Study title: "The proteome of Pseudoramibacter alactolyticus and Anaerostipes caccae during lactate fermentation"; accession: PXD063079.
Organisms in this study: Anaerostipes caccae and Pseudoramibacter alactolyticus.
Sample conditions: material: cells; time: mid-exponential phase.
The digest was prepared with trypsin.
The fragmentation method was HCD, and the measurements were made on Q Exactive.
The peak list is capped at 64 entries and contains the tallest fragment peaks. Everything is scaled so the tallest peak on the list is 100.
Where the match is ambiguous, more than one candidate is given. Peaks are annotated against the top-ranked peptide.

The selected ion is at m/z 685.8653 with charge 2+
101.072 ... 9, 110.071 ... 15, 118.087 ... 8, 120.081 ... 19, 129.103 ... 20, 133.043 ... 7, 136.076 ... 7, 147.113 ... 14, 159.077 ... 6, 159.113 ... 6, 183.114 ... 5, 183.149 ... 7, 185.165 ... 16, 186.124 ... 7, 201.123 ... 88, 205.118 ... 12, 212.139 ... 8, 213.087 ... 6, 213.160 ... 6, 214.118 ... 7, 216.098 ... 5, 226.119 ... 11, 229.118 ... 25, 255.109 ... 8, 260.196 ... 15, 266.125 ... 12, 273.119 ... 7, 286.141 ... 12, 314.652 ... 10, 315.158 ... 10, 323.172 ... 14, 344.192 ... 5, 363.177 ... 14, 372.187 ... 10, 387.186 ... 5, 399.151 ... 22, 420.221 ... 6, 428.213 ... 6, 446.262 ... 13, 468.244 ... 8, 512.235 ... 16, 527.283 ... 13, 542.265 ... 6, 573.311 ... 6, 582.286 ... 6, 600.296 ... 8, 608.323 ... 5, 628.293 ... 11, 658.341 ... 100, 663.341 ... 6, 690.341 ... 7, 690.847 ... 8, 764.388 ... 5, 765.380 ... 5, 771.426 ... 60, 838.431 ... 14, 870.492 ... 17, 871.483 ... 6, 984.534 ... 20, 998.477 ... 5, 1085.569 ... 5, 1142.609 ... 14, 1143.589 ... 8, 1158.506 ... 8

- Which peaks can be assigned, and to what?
  147.113 → y1
260.196 → y2
446.262 → y4
658.341 → y6
771.426 → y7
870.492 → y8
984.534 → y9
1085.569 → y10
1142.609 → y11
229.118 → b2
286.141 → b3
387.186 → b4
600.296 → b6
129.103 → y1-H2O
582.286 → b6-H2O
201.123 → a2
159.077 → GT internal
185.165 → VL-CO internal
186.124 → NV-CO internal
213.087 → PD internal
213.160 → VL internal
214.118 → NV internal
216.098 → TN internal
255.109 → GTN-H2O internal
273.119 → GTN internal
372.187 → GTNV internal
399.151 → PDAD internal
512.235 → PDADL internal

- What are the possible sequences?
  1) DIGTNVLPDADLK | secure

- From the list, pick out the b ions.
  b2, b3, b4 and b6.

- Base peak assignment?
  The peak at m/z 658.341 is assigned to y6, which represents the last 6 residues (PDADLK), charge 1+.